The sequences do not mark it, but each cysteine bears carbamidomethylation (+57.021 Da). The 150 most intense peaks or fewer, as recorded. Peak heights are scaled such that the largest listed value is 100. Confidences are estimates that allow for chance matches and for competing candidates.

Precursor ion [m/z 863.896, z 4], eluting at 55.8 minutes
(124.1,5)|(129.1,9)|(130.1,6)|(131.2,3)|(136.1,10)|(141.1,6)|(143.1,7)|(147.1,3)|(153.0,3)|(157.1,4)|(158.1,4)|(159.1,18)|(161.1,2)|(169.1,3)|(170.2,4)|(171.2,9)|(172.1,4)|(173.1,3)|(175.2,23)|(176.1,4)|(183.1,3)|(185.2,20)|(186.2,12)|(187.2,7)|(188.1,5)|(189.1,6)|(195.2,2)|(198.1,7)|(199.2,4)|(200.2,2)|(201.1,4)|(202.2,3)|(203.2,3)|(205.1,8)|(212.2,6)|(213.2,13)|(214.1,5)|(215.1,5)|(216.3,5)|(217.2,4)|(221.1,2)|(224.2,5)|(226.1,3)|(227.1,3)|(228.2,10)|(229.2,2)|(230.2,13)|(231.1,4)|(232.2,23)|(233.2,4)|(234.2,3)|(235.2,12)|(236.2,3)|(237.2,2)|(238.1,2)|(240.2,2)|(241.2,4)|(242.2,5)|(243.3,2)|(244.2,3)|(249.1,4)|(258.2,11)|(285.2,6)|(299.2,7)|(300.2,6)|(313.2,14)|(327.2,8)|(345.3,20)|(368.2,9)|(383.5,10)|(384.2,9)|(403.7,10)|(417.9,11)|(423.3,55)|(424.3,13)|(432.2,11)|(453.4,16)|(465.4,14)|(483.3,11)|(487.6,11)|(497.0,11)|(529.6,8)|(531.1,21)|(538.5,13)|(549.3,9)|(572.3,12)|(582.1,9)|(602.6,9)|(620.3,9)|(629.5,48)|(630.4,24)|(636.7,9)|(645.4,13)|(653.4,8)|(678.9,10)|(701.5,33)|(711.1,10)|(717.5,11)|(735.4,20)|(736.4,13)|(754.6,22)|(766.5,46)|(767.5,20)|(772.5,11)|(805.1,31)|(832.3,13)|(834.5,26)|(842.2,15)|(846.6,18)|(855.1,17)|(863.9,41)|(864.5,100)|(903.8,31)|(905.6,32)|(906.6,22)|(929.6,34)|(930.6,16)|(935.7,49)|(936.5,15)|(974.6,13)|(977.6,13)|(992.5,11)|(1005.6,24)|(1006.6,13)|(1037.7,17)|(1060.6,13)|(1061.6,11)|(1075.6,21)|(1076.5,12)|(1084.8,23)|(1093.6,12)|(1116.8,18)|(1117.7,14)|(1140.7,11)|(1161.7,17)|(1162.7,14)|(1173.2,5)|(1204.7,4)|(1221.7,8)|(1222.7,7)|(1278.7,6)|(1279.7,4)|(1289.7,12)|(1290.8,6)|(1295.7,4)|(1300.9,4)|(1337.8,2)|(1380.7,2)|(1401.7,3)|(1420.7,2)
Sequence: WVHPSQVASTQGTGM[+15.9949]GGM[+15.9949]TSMQTMYHGNLLGR
Match confidence: 0.95
PTMs: oxidation on M15 and oxidation on M18 | Calculated monoisotopic mass: 3451.5530 Da | Intensity explained: 48% | Protein match: Fatty acid synthase (MSMEI_4637, I7GCU8) | Protein positions: 2672-2703 | Neutral mass: 3451.555 Da | Order not shown by the fragments: W1-H3, P4-Q6, G14-M15, G16-M18, G27-L29
Fragment annotation: immonium Y at 136.1; y(1)-H2O at 157.1; y(1)-NH3 at 158.1; immonium W at 159.1; y(1) at 175.2; b(3) 2+ at 212.2; y(2) at 232.2; a(2) at 258.2; y(3) at 345.3; b(7) 2+ at 417.9; b(3) at 423.3; b(3) iso1 at 424.3; b(8) 2+ at 453.4; y(8) 2+ at 465.4; b(9) 2+ at 497.0; y(6) at 629.5; y(6) iso1 at 630.4; y(11) 2+ at 645.4; y(12) 2+ at 711.1; b(6) at 735.4; y(13) 2+ at 754.6; y(7) at 766.5; y(7) iso1 at 767.5; y(14) 2+ at 805.1; b(7) at 834.5; b(8) at 905.6; b(8) iso1 at 906.6; y(8) at 929.6; y(8) iso1 at 930.6; y(17) 2+ at 935.7; b(9)-H2O at 974.6; b(9) at 992.5; y(19) 2+ at 1037.7; y(9) at 1060.6; y(9) iso1 at 1061.6; b(10)-H2O at 1075.6; b(10)-H2O iso1 at 1076.5; b(10) at 1093.6; y(21) 2+ at 1116.8; y(10) at 1161.7; y(10) iso1 at 1162.7; b(11)-NH3 at 1204.7; b(11) at 1221.7; b(11) iso1 at 1222.7; b(12) at 1278.7; b(12) iso1 at 1279.7; y(11) at 1289.7; y(11) iso1 at 1290.8; y(12) at 1420.7

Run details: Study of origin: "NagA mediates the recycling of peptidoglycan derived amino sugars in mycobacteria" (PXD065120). The sample was sourced from Mycolicibacterium smegmatis. Sample conditions: material: whole cells; medium: Middlebrook 7H9; time: mid-exponential phase (OD600 0.8); genotype: wild type. Cleavage enzyme: trypsin. Analysis was carried out on Orbitrap Fusion. Fragment m/z values are accurate only to about 0.5.